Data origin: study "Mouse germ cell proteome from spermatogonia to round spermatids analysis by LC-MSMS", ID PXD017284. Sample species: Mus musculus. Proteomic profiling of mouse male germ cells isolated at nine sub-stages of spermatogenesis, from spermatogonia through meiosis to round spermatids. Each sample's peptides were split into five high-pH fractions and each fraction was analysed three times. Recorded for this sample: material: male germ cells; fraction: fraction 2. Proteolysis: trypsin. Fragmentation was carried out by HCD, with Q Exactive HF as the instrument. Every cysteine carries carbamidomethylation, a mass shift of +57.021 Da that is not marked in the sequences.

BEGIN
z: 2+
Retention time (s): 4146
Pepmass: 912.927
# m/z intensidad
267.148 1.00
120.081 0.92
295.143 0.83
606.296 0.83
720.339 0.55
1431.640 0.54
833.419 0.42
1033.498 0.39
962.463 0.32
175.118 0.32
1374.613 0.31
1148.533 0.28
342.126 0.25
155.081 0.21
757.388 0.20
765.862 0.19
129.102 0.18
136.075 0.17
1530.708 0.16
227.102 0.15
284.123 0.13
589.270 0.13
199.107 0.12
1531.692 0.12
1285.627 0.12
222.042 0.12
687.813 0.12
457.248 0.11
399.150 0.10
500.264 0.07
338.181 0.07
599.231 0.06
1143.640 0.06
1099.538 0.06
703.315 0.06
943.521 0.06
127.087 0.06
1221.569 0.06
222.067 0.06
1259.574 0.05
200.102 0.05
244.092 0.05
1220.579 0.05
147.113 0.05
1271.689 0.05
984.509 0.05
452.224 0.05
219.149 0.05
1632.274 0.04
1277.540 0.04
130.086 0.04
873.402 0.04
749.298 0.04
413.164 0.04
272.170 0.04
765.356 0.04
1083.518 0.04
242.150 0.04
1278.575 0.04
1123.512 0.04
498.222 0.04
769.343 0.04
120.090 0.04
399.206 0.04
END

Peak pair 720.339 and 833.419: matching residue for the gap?
Difference 113.080, in line with leucine or isoleucine (L/I) (residue mass 113.084).

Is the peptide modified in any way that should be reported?
The answer is no.

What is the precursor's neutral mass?
Neutral mass = 2 × (m/z − 1.00728) = 1823.839 Da.

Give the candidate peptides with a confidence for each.
FFVGPEDAEINPGNYR
Match confidence: 99%

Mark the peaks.
y1 at 175.118 | y2 at 338.181 | y3 at 452.224 | y5 at 606.296 | y6 at 720.339 | y7 at 833.419 | y8 at 962.463 | y9 at 1033.498 | y10 at 1148.533 | y12 at 1374.613 | y12^2 at 687.813 | y13 at 1431.640 | y14 at 1530.708 | y14^2 at 765.862 | b2 at 295.143 | y5-NH3 at 589.270 | y6-NH3 at 703.315 | y11-H2O at 1259.574 | a2 at 267.148 | int. GP-CO at 127.087 | int. GP at 155.081 | int. PE-CO at 199.107 | int. PE at 227.102 | int. GPE at 284.123 | int. PED at 342.126 | int. GPED at 399.150 | int. PEDA at 413.164 | imm F at 120.081 | imm Y at 136.075

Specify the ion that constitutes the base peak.
The peak at m/z 267.148 belongs to a2, i.e. the first 2 residues (FF), charge 1+, minus CO.

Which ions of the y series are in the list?
y1, y2, y3, y5, y6, y7, y8, y9, y10, y12, y13 and y14.

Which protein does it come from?
Inositol hexakisphosphate and diphosphoinositol-pentakisphosphate kinase 2 (Ppip5k2, Q6ZQB6), residues 13 to 28.

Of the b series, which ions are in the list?
b2.